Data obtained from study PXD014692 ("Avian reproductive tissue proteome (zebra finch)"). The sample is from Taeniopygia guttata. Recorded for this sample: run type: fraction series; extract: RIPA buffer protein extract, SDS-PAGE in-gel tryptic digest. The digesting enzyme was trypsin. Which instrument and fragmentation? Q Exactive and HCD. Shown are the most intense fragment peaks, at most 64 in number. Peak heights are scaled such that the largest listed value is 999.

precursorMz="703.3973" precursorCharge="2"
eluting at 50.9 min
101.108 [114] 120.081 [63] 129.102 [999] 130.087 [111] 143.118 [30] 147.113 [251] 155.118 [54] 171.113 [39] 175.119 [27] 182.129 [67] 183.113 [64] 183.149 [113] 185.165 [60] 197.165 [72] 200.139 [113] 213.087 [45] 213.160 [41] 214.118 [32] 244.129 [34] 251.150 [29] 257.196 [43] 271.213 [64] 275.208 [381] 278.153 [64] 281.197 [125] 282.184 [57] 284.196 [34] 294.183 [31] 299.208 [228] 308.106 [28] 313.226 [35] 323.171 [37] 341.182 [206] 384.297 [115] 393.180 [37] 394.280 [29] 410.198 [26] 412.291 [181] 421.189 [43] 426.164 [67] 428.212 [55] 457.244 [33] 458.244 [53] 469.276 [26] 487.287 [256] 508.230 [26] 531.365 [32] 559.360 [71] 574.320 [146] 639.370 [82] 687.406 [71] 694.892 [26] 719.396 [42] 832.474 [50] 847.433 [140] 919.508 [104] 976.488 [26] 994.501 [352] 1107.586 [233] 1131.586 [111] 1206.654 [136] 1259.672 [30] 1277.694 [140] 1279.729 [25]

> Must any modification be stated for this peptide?
Yes, namely carbamidomethylation on C6.

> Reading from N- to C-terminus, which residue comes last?
Lysine (K).

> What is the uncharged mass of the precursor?
By the relation M = (m/z − 1.00728) × 2, M is 1404.780 Da.

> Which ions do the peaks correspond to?
147.11 [y_1 +K], 275.21 [y_2 +K], 487.29 [y_4 +PD], 574.32 [y_5 +S], 687.41 [y_6 +L], 847.43 [y_7 +C(+57.02)], 994.50 [y_8 +F], 1107.59 [y_9 +I], 1206.65 [y_10 +V], 1277.69 [y_11 +A], 200.14 [b_2 +KA], 299.21 [b_3 +V], 412.29 [b_4 +I], 559.36 [b_5 +F], 719.40 [b_6 +C(+57.02)], 832.47 [b_7 +L], 919.51 [b_8 +S], 1131.59 [b_10 +PD], 1259.67 [b_11 +K], 129.10 [y_1-H2O], 130.09 [y_1-NH3], 257.20 [y_2-H2O], 469.28 [y_4-H2O], 976.49 [y_8-H2O], 182.13 [b_2-H2O], 183.11 [b_2-NH3], 281.20 [b_3-H2O], 282.18 [b_3-NH3], 394.28 [b_4-H2O], 101.11 [a_1], 271.21 [a_3], 384.30 [a_4], 531.37 [a_5], 143.12 [AV-CO internal], 171.11 [AV internal], 185.17 [VI-CO internal], 213.09 [PD internal], 213.16 [VI internal], 244.13 [DK internal], 284.20 [AVI internal], 308.11 [FC(+57.02) internal], 341.18 [PDK internal], 421.19 [IFC(+57.02) internal], 428.21 [SPDK internal], 120.08 [Imm-F]

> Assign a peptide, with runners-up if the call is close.
KAVIFC(+57.02)LSPDKK
Posterior probability: 99%
Not ruled out: none

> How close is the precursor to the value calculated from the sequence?
The calculated value is m/z 703.3972, and the resulting error is +0.1 ppm.

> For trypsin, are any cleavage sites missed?
Missed sites: 2, after K1 and K11.